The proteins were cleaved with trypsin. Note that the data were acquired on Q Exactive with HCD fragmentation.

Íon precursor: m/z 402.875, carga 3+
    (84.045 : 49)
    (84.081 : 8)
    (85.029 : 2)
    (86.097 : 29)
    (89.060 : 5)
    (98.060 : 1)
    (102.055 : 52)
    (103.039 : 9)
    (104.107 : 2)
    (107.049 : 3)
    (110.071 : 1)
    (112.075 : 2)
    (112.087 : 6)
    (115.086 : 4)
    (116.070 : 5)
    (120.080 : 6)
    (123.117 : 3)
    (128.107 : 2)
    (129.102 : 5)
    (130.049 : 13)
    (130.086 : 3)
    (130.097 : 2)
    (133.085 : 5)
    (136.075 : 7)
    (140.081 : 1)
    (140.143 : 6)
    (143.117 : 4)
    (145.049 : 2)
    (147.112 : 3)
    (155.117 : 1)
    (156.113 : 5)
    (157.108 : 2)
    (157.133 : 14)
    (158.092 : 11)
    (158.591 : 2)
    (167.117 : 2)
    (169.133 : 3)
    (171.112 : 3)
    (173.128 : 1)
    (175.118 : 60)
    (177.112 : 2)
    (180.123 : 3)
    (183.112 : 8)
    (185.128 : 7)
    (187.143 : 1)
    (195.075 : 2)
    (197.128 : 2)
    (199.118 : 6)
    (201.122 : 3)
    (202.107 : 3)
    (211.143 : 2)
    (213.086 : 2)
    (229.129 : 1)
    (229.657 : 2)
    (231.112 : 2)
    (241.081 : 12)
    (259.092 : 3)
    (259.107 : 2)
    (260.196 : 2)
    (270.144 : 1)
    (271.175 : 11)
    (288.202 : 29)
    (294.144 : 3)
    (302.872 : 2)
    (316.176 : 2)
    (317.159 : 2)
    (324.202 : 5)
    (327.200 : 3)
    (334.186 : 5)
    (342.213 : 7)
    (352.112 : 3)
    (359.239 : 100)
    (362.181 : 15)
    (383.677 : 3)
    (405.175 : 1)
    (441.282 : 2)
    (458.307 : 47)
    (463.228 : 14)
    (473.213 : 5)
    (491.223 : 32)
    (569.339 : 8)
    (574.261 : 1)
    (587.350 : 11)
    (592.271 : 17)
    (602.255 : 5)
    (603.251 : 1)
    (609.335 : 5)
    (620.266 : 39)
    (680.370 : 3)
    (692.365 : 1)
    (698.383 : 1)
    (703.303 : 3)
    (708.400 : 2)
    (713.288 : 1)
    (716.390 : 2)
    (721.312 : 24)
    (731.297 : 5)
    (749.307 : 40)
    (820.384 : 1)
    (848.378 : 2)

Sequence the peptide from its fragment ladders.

The precursor is at m/z 402.875, its charge is 3+, and its neutral mass is 1205.603 Da.

From a start of water plus a proton (19.018), the y ions read from the C-terminal end:
y1 175.118: +156.100 = R
y2 288.202: +113.084 = L/I
y3 359.239: +71.037 = A
y4 458.307: +99.068 = V
y5 587.350: +129.043 = E
y6 716.390: +129.040 = E
Gap between the last y ion and the whole peptide (MH+): 490.22 = a stretch that the mass alone does not identify

With a proton (1.007) as the starting point, the b ladder from the N-terminus reads:
b? 199.118: +198.111 = a gap (could be P + T, in either order)
b? 362.181: +163.063 = Y
b? 491.223: +129.042 = E
b? 620.266: +129.043 = E
b? 749.307: +129.041 = E
b? 848.378: +99.071 = V
Difference between MH+ less water and the last b ion: 340.22 = a stretch that the mass alone does not identify

Result: {198.111}YEEEVALR, incomplete where a mass is shown. L = Leu or Ile.

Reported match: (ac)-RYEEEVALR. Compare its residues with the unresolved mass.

(ac)-R accounts for the 198.111 gap (calc. 198.112).
The peptide's calculated mass is 1205.604 Da.

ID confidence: good
Interpreted peaks:
mz,ion
359.239,y3
175.118,y1
102.055,imm. E
84.045,imm. E-H2O
458.307,y4
749.307,b5
620.266,b4
491.223,b3
86.097,imm. L/I
288.202,y2
721.312,a5
592.271,a4
362.181,b2
463.228,a3
157.133,AL-CO internal
241.081,EE-H2O internal
271.175,y2-NH3
158.092,y1-NH3
587.350,y5
569.339,y5-H2O
185.128,AL internal
136.075,imm. Y
342.213,y3-NH3
199.118,b1
112.087,imm. R-NH3
334.186,a2
473.213,b3-H2O
602.255,b4-H2O
731.297,b5-H2O
143.117,VA-CO internal
259.092,EE internal
171.112,VA internal
180.123,y3++
848.378,b6
157.108,y1-H2O
716.390,y6
229.657,y4++
441.282,y4-NH3
820.384,a6
698.383,y6-H2O